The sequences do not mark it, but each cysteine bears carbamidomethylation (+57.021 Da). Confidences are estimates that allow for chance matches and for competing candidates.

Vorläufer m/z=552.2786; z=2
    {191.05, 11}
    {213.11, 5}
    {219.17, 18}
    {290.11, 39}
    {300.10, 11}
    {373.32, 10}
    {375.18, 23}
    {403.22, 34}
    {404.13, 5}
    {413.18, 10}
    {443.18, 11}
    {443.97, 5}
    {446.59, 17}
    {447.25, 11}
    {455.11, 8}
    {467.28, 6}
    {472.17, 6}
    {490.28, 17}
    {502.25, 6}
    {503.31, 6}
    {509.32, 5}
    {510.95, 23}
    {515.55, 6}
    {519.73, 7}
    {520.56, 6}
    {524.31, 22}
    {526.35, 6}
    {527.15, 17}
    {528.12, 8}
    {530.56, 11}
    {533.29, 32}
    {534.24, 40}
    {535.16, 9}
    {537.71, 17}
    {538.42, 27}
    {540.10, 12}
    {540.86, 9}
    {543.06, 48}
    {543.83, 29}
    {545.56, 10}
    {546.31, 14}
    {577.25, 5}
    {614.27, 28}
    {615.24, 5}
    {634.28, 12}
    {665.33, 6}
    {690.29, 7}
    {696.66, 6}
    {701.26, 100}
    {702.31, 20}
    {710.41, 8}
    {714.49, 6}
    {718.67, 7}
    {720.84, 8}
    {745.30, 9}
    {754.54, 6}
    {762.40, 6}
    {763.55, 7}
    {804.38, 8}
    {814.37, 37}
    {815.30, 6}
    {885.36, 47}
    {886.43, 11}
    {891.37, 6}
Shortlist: {"AFAISSNLSGH": 0.99}
Formula: C48H74N14O16
Monoisotopic mass: 1102.5407 Da
Precursor mass error: +1.7 ppm
Bonds covered: 8 of 10
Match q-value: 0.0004
Specificity: one end was not made by the enzyme
Order not shown by the fragments: A1-F2, G10-H11
Ions assigned: y2 = 213.11, y3 = 300.10, y4 = 413.18, y5 = 527.15, y6 = 614.27, y7 = 701.26, y8 = 814.37, y9 = 885.36, y9++ = 443.18, b2 = 219.17, b3 = 290.11, b4 = 403.22, b5 = 490.28, b6 = 577.25, b8 = 804.38, b9 = 891.37, b5-H2O = 472.17, a2 = 191.05, a4 = 375.18, precursor-H2O++ = 543.06, b4 13C = 404.13, y5 13C = 528.12, y6 13C = 615.24, y7 13C = 702.31, y8 13C = 815.30, y9 13C = 886.43

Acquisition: The sample: run type: standard; material: synthetic tryptic peptide pool. How were the spectra acquired? On Orbitrap Fusion ETD, using CID. Expect fragment mass errors of up to 0.5 m/z. Sample: chemically synthesised peptides.